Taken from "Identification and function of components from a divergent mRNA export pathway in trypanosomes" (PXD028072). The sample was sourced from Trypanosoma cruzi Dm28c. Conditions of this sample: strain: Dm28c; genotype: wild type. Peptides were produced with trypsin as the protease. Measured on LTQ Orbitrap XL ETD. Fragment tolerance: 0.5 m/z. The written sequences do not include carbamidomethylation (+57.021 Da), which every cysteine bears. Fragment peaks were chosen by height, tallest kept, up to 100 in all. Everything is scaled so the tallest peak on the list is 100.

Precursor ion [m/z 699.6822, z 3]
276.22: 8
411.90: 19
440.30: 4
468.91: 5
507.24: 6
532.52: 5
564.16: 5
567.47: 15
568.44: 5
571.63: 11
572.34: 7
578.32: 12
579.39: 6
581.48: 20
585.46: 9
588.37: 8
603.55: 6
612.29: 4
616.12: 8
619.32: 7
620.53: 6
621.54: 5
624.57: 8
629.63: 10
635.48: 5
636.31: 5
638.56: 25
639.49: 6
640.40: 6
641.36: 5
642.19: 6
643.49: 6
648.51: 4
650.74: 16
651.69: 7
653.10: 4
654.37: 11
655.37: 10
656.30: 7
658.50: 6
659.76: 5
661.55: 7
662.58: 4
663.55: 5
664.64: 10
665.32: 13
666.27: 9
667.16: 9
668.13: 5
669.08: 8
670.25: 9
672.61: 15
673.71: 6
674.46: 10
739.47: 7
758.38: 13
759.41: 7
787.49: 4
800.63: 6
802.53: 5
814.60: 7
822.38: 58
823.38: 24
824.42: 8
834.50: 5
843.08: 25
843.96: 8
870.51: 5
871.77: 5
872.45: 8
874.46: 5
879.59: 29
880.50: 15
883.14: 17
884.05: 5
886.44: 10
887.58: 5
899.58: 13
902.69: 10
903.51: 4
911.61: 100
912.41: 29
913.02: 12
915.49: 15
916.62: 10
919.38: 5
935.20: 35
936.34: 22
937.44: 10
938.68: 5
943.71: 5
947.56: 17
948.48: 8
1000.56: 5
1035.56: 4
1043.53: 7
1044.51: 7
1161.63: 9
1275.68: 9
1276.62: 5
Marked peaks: 507.24 (y5), 578.32 (y6), 822.38 (y8), 411.90 (y8++), 468.91 (y9++), 1035.56 (y10), 648.51 (y12++), 834.50 (y15++), 883.14 (y16++), 911.61 (y17++), 276.22 (b2), 674.46 (b6), 802.53 (b7), 915.49 (b8), 1161.63 (b10), 581.48 (b10++), 1275.68 (b11), 638.56 (b11++), 947.56 (b17++), 579.39 (y6 M+1), 823.38 (y8 M+1), 916.62 (b8 M+1), 1276.62 (b11 M+1)
Best hit: FKGPEDKLFVNPM[+15.9949]ATSDGK
ID confidence: 99%
Other possibilities: none in contention
Modifications: oxidation on M13 | Chemical formula: C93H145N23O30S | Mass error: -0.0 ppm | Backbone bonds with an ion: 12 of 18 | Order not shown by the fragments: F1-K2, E5-D6, P12-M13, T15-D17, G18-K19